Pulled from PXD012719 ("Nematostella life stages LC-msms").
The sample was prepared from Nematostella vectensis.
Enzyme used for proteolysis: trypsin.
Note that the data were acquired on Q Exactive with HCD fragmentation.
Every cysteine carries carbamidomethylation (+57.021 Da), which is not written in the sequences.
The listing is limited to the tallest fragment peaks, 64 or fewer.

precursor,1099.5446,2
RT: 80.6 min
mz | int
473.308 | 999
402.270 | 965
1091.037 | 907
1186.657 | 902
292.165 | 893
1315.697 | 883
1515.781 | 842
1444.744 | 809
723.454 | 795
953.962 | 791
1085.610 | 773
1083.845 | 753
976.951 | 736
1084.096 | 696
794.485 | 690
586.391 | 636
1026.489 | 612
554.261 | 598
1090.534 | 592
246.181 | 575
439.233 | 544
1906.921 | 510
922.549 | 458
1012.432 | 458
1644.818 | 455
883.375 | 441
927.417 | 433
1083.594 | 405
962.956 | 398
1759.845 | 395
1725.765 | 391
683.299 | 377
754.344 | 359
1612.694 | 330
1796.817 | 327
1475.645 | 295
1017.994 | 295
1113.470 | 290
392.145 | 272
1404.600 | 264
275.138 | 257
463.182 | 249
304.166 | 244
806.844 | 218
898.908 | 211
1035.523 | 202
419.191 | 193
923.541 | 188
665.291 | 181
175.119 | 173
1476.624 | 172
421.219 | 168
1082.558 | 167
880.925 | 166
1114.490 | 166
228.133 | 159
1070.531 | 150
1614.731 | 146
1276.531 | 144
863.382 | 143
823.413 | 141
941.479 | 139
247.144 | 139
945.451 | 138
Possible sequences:
1. YKFDEAEETYQAHLAGVVK - 99%
Chemical formula: C100H148N24O32 | Mass error: +2.5 ppm | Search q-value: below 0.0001
Peak identities: 473.308 y5, 402.270 y4, 1091.037 parent-NH3++, 1186.657 y11, 292.165 b2, 1315.697 y12, 1515.781 y14, 1444.744 y13, 723.454 y7, 953.962 y17++, 1085.610 y10, 976.951 b17++, 794.485 y8, 586.391 y6, 1026.489 b18++, 554.261 b4, 1090.534 parent-H2O++, 246.181 y2, 439.233 b3, 1906.921 y17, 922.549 y9, 1012.432 b8, 1644.818 y15, 883.375 b7, 927.417 b16++, 1759.845 y16, 1725.765 b14, 683.299 b5, 754.344 b6, 1612.694 b13, 1796.817 b15, 1475.645 b12, 1017.994 y18++, 1113.470 b9, 392.145 internal FDE, 1404.600 b11, 275.138 b2-NH3, 463.182 internal FDEA, 806.844 b13++, 898.908 b15++, 665.291 b5-H2O, 421.219 b3-H2O, 228.133 internal AGV, 1276.531 b10, 863.382 b14++, 945.451 y17-NH3++